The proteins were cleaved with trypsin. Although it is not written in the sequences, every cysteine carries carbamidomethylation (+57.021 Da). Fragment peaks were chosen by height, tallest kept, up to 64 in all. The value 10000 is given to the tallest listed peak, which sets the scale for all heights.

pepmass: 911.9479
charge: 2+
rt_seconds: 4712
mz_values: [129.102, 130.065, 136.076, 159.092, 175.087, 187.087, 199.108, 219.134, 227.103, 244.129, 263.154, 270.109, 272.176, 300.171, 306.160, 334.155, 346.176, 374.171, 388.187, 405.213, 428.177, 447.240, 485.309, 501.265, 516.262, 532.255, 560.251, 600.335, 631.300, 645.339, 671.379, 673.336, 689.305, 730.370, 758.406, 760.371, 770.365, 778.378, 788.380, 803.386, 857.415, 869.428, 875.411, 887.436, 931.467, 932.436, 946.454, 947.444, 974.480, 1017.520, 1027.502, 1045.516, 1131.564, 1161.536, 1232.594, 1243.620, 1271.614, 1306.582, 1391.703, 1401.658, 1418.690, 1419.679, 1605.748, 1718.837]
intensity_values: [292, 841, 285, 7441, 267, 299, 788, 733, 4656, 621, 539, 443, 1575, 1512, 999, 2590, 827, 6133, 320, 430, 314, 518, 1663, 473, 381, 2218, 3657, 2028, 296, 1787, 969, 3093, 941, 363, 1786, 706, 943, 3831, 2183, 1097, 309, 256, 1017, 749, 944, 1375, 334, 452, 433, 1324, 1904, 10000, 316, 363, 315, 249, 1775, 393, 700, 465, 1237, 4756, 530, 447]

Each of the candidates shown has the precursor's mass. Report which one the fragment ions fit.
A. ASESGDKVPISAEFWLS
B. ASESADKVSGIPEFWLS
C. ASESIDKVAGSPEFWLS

Candidate B. Matched b and y ions by option: 5 for A, 10 for B and 6 for C.

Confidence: 0.99
Ions assigned: 159.092: Imm-W, 199.108: int(PE-CO), 219.134: y2, 227.103: int(PE), 244.129: int(DK), 270.109: b3-H2O, 272.176: int(WL-CO), 300.171: int(WL), 306.160: int(FW-CO), 334.155: int(FW), 374.171: int(PEF), 405.213: y3, 428.177: b5-H2O, 447.240: int(FWL), 560.251: int(PEFW), 673.336: int(PEFWL), 689.305: b7, 760.371: y6-H2O, 770.365: b8-H2O, 778.378: y6, 788.380: b8, 875.411: b9, 932.436: b10, 1017.520: a11, 1027.502: b11-H2O, 1045.516: b11, 1243.620: a13, 1271.614: b13, 1401.658: b14-NH3, 1418.690: b14